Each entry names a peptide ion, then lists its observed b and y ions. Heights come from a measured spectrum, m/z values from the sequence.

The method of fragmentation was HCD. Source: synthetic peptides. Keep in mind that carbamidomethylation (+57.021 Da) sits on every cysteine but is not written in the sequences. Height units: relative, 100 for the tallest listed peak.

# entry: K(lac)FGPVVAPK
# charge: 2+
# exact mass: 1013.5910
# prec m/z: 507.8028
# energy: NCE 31
mass/charge	intensity	assignment
147.113	22	y1
244.166	76	y2
301.171	1	b5++
305.700	1	y6++
315.203	38	y3
334.211	1	y7++
348.192	20	b2
350.705	1	b6++
405.213	18	b3
414.271	16	y4
513.340	1	y5
601.334	7	b5
610.392	14	y6
667.414	100	y7
700.403	7	b6
771.440	5	b7
814.482	30	y8

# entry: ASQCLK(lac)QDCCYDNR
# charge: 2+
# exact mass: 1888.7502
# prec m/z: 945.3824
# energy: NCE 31
mass/charge	intensity	assignment
159.076	10	b2
175.119	30	y1
287.135	12	b3
289.162	100	y2
404.189	25	y3
560.250	3	b5
567.252	24	y4
582.245	3	b9++
1002.340	6	y7

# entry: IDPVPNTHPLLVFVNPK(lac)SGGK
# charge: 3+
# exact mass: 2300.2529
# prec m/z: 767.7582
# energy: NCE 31
mass/charge	intensity	assignment
147.113	13	y1
204.134	2	y2
229.118	38	b2
261.156	7	y3
323.182	13	y6++
326.171	18	b3
348.188	17	y4
380.203	1	y7++
425.239	1	b4
429.738	4	y8++
486.251	2	b9++
503.272	5	y9++
542.793	2	b10++
609.348	4	y11++
645.357	46	y6
714.417	3	y13++
737.383	2	b7
759.400	40	y7
782.946	4	y14++
828.959	1	b15++
833.470	1	y15++
858.468	12	y8
874.442	1	b8
877.485	1	b16++
939.018	100	y17++
971.495	1	b9
988.552	7	y18++
1005.536	26	y9
1021.060	1	b18++
1037.078	17	y19++
1049.570	8	b19++
1084.579	1	b10
1094.592	8	y20++
1104.605	11	y10
1217.689	9	y11
1296.731	1	b12
1330.773	1	y12
1427.826	19	y13
1443.799	1	b13
1564.885	1	y14
1779.975	1	y16

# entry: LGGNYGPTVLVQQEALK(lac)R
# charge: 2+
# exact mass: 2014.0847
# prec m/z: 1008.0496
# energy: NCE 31
mass/charge	intensity	assignment
171.113	42	b2
175.119	92	y1
228.134	41	b3
342.177	27	b4
375.235	30	y2
505.241	51	b5
559.356	46	y4
562.262	12	b6
688.399	50	y5
727.422	9	y12++
760.362	12	b8
859.431	11	b9
944.516	85	y7
951.508	17	y17++
972.515	26	b10
1043.584	100	y8
1156.668	78	y9
1255.737	29	y10
1327.700	22	b13
1453.837	41	y12
1510.859	20	y13

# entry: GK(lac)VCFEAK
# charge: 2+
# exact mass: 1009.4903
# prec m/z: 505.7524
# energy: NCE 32
mass/charge	intensity	assignment
147.113	22	y1
218.150	28	y2
258.145	100	b2
347.193	13	y3
357.213	14	b3
494.261	16	y4
517.244	1	b4
654.292	1	y5
793.355	1	b6
864.392	1	b7
953.476	2	y7

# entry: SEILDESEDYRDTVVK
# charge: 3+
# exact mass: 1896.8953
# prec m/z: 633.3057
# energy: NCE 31
mass/charge	intensity	assignment
147.113	32	y1
173.128	9	y3++
217.082	100	b2
246.181	29	y2
330.166	27	b3
345.250	1	y3
440.748	11	y7++
443.250	4	b4
446.297	9	y4
498.261	1	y8++
561.324	2	y5
562.783	1	y9++
606.299	10	y10++
669.296	3	b11++
670.820	17	y11++
717.425	1	y6
728.334	64	y12++
784.876	57	y13++
841.418	40	y14++
880.489	7	y7
905.939	1	y15++
995.516	2	y8
1124.558	2	y9
1181.484	1	b10
1211.590	4	y10
1337.586	1	b11
1340.633	2	y11
1455.660	3	y12
1568.744	1	y13

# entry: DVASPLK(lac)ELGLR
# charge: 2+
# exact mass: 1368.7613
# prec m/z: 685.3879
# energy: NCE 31
mass/charge	intensity	assignment
175.119	56	y1
215.103	100	b2
286.140	74	b3
288.203	2	y2
345.224	10	y3
373.172	20	b4
394.237	4	y6++
458.309	13	y4
470.225	33	b5
499.306	81	y8++
542.822	14	y9++
587.351	14	y5
598.332	2	b11++
627.874	5	y11++
783.425	1	b7
787.467	21	y6
900.551	20	y7
997.604	96	y8
1084.636	19	y9
1155.673	18	y10

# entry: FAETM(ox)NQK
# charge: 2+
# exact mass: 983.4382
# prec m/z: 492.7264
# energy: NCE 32
mass/charge	intensity	assignment
147.113	14	y1
219.113	100	b2
268.628	1	y4++
275.171	8	y2
319.152	4	y5++
348.155	8	b3
383.674	1	y6++
389.214	19	y3
419.192	2	y7++
449.203	3	b4
536.250	20	y4
596.238	3	b5
637.297	56	y5
710.281	1	b6
766.340	95	y6
837.377	69	y7

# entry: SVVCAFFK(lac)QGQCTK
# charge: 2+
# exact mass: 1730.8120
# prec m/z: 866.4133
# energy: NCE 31
mass/charge	intensity	assignment
147.113	100	y1
187.108	49	b2
248.160	12	y2
286.176	21	b3
536.250	1	y4
593.271	12	y5
921.446	2	y7
1139.555	11	b9
1196.577	6	b10

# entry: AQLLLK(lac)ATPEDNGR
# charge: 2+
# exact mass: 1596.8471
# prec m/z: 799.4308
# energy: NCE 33
mass/charge	intensity	assignment
175.119	8	y1
200.103	77	b2
232.140	3	y2
313.187	76	b3
346.183	34	y3
426.271	27	b4
456.282	4	b8++
461.210	7	y4
539.355	6	b5
586.799	2	y10++
590.253	2	y5
687.306	73	y6
739.471	3	b6
788.353	51	y7
859.390	100	y8
1059.506	98	y9
1172.591	79	y10
1285.675	34	y11
1398.759	17	y12

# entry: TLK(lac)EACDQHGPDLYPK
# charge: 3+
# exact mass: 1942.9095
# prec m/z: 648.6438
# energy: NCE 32
mass/charge	intensity	assignment
147.113	25	y1
215.139	19	b2
244.166	100	y2
388.186	1	b6++
407.229	14	y3
415.255	11	b3
463.740	4	y8++
520.313	12	y4
527.769	4	y9++
585.283	1	y10++
635.340	1	y5
732.393	3	y6
789.414	18	y7
921.938	1	y15++
926.473	5	y8
1054.532	1	y9
1155.510	1	b9
1169.559	1	y10

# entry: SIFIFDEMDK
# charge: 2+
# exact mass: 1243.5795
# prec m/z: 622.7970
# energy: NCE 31
mass/charge	intensity	assignment
147.113	11	y1
201.123	85	b2
262.140	20	y2
348.192	35	b3
392.663	1	y6++
393.180	23	y3
449.205	2	y7++
461.276	3	b4
522.223	21	y4
637.250	26	y5
723.371	1	b6
784.318	100	y6
897.402	41	y7
1044.471	73	y8

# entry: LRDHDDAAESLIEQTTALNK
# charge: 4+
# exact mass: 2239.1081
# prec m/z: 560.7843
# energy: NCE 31
mass/charge	intensity	assignment
131.081	9	y2++
147.113	56	y1
213.107	1	b5+++
261.156	24	y2
275.128	1	b7+++
319.156	4	b5++
370.832	2	b10+++
374.240	17	y3
376.670	13	b6++
412.188	25	b7++
445.277	15	y4
446.221	1	b12+++
447.707	36	b8++
512.228	70	b9++
522.278	5	b4
546.325	26	y5
555.744	100	b10++
599.287	4	b16+++
612.286	27	b11++
647.372	24	y6
668.828	8	b12++
733.350	14	b13++
752.332	10	b6
775.431	28	y7
797.379	1	b14++
802.412	2	y15++
823.369	6	b7
894.406	3	b8
904.473	14	y8
1017.557	1	y9
1023.449	2	b9
1110.481	3	b10
1223.565	5	b11
1336.649	3	b12